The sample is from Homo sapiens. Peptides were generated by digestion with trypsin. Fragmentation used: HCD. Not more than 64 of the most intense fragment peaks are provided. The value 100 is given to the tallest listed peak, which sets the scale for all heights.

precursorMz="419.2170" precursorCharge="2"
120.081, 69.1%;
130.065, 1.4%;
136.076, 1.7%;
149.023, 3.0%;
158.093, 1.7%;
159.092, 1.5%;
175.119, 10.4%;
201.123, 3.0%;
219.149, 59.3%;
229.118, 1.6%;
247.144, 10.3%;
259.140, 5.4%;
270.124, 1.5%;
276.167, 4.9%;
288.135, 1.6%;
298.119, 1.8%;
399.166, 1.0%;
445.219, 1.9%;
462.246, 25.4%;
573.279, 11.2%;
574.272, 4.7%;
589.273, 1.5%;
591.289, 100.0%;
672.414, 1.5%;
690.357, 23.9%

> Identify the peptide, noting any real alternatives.
FVEWTR
P(correct): 99%
Also possible: none

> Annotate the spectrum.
{"591.289": "y4+", "120.081": "immonium F", "219.149": "a2+", "462.246": "y3+", "690.357": "y5+", "573.279": "y4-H2O+", "175.119": "y1+", "247.144": "b2+", "259.140": "y2-NH3+", "276.167": "y2+", "201.123": "int. VE-CO", "445.219": "y3-NH3+", "158.093": "y1-NH3+", "229.118": "int. VE", "288.135": "int. WT", "159.092": "immonium W", "270.124": "int. WT-H2O"}

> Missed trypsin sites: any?
No missed cleavages.